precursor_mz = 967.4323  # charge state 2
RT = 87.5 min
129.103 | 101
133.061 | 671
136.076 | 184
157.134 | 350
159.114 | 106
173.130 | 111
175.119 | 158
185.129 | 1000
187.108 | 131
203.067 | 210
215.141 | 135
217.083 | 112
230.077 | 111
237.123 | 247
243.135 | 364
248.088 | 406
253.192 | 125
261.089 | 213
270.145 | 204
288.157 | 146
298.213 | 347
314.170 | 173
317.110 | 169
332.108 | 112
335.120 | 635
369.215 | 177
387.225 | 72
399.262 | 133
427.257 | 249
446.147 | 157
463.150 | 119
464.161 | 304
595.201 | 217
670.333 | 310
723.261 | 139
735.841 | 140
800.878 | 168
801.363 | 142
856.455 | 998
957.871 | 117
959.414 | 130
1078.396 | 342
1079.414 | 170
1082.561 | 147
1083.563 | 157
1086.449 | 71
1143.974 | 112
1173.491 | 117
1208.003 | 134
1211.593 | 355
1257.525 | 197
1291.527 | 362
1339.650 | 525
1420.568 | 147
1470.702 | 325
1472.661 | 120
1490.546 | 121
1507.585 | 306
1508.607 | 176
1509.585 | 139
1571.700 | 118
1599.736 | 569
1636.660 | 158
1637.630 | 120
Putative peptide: IALESEGRPEEQMESDN [near certain]
PTMs: none | Elemental formula: C77H124N22O34S | Error: +6.7 ppm | Intensity explained: 74% | Bonds covered: 13 of 16 | Protein match: Sequestosome-1 (SQSTM1, Q13501) | Location: 314-330 | Protein's organism: Homo sapiens | Neutral mass: 1932.850 Da | Order not fixed by the main ion series: I1-A2, G7-R8, P9-E10
Labelled peaks:
* 133.061 = y1 +N
* 248.088 = y2 +D
* 335.120 = y3 +S
* 464.161 = y4 +E
* 595.201 = y5 +M
* 723.261 = y6 +Q
* 1078.396 = y9 +PEE
* 1291.527 = y11 +GR
* 1420.568 = y12 +E
* 1507.585 = y13 +S
* 1636.660 = y14 +E
* 185.129 = b2 +IA
* 298.213 = b3 +L
* 427.257 = b4 +E
* 856.455 = b8
* 1082.561 = b10 +PE
* 1211.593 = b11 +E
* 1339.650 = b12 +Q
* 670.333 = b12 2+
* 1470.702 = b13 +M
* 735.841 = b13 2+
* 1599.736 = b14 +E
* 230.077 = y2-H2O
* 317.110 = y3-H2O
* 446.147 = y4-H2O
* 157.134 = a2
* 399.262 = a4
* 203.067 = internal SD
* 215.141 = internal LE-CO
* 217.083 = internal ES
* 243.135 = internal LE
* 261.089 = internal ME
* 314.170 = internal ALE
* 332.108 = internal ESD
* 463.150 = internal MESD
* 1083.563 = b10 isotope

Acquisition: The biological source of the sample is Homo sapiens. Sample conditions: material: prostate tissue (FFPE radical prostatectomy); extract: whole cell protein extract, SAX fractionated; method: Super-SILAC spike-in reference, Q Exactive. Fragmentation used: HCD.